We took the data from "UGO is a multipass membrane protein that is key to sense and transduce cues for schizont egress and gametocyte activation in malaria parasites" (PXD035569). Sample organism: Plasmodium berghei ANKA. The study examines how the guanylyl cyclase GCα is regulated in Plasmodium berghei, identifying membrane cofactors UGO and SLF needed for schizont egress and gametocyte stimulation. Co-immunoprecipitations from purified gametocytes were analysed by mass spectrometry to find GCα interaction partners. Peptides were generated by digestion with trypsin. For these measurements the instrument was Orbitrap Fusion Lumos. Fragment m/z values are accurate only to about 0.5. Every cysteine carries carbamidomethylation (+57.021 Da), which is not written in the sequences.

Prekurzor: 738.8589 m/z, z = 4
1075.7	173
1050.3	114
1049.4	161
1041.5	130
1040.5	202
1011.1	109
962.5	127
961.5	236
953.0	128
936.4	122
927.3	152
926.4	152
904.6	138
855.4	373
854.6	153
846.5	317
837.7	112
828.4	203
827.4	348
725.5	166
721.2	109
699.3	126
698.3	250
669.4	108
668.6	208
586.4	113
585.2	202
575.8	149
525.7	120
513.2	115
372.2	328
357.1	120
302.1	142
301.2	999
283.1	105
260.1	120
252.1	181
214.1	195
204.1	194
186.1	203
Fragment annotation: none
Rank 1: none found